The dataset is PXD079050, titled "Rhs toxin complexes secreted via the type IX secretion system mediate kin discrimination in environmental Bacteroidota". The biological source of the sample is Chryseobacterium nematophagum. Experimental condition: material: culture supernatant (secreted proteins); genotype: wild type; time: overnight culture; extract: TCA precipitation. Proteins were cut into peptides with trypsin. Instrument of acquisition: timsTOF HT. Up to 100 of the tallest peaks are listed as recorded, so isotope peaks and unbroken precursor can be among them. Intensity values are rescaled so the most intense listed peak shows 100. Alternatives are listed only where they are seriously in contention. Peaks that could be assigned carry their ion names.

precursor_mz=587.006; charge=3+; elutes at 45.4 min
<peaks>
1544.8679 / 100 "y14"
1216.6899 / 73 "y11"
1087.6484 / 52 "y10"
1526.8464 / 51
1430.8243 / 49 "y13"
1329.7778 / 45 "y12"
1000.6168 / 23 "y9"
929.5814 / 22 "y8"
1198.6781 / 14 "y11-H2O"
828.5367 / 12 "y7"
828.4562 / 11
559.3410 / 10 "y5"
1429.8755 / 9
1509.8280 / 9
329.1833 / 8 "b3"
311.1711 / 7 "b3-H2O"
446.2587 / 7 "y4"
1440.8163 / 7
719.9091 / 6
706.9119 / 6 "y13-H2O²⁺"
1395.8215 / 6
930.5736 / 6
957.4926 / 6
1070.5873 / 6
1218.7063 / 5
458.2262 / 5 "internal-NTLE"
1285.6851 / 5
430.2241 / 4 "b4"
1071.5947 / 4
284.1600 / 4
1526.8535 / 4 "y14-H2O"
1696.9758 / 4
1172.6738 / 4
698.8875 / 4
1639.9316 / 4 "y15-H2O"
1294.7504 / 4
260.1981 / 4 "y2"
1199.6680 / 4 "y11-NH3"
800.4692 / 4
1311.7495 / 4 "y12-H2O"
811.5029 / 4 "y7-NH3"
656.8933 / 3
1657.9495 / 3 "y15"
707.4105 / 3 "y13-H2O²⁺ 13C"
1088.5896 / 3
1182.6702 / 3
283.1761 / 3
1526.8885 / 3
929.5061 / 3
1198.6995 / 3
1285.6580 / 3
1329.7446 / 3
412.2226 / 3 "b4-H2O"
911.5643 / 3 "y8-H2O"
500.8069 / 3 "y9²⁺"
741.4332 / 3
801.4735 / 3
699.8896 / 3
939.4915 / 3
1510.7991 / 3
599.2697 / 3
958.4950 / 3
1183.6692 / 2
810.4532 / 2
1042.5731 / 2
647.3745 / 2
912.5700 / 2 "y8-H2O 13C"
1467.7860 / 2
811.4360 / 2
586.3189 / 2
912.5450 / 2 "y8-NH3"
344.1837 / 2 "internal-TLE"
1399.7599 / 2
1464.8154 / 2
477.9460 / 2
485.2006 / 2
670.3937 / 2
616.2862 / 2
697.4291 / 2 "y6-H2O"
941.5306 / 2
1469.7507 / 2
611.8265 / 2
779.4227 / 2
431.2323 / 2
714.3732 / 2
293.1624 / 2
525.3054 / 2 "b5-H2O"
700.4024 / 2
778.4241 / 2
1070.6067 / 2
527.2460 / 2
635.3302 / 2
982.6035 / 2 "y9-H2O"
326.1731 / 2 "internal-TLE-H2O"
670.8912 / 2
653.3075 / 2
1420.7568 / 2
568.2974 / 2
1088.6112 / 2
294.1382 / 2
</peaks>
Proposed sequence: TINTLESATLRLGELK
P(correct): 99%
Modifications: none
Intensity explained: 65%
Bond coverage: 12 of 15
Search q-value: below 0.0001
Protein: T9SS C-terminal target domain-containing protein (D1632_13485, A0A3M7L789)